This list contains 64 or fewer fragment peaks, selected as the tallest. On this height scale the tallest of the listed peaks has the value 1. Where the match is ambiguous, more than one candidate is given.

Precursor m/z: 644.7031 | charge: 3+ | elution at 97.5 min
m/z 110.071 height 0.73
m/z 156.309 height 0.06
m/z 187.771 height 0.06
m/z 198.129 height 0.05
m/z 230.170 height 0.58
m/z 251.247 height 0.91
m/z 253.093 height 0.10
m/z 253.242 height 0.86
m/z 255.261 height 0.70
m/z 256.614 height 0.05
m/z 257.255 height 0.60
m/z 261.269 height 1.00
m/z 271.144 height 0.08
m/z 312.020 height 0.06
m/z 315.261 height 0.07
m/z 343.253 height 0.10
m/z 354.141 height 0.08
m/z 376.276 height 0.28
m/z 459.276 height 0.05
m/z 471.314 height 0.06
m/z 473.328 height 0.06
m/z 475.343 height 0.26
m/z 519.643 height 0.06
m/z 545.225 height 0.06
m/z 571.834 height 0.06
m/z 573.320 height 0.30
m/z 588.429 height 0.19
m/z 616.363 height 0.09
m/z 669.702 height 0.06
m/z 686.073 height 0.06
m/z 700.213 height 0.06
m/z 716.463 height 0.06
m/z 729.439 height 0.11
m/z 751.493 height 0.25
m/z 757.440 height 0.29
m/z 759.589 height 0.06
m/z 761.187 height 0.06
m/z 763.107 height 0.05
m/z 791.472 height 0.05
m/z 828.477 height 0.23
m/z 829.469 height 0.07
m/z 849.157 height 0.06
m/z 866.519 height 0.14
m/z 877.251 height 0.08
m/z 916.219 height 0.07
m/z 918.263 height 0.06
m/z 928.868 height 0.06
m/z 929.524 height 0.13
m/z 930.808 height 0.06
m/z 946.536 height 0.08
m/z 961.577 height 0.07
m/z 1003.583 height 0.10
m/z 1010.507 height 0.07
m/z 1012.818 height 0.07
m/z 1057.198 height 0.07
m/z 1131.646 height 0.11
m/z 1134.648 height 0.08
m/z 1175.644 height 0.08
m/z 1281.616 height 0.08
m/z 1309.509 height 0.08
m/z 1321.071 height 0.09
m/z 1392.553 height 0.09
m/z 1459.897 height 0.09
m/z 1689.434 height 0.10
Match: (tmt)-SAGQALATHDYIVK(tmt) (confidence 99%)
Elemental formula: C81[13C]8H144N20[15N]2O25
Error: -0.4 ppm
Backbone bonds with an ion: 9 of 13
From protein: Endoplasmic reticulum-Golgi intermediate compartment protein 1 (MGAL_10B013827, A0A8B6EGY2)
Residues the ladder does not order: S1-Q4, A5-L6
Annotation:
  110.071 imm H
  230.170 tag ion
  354.141 THD internal
  376.276 y(1)
  475.343 y(2)
  573.320 b(4)
  588.429 y(3)
  751.493 y(4)
  757.440 b(6)
  828.477 b(7)
  866.519 y(5)
  929.524 b(8)
  1003.583 y(6)

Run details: Organism: Mytilus galloprovincialis. Recorded for this sample: run type: fraction series; material: gills; mixed conditions: control, solvent control (acetone) and TDCPP 10 µg/L at 7 and 28 days; extract: high pH reversed-phase peptide fraction; fraction: fraction 7. The proteins underwent trypsin digestion. Mass spectrometer: LTQ Orbitrap Elite.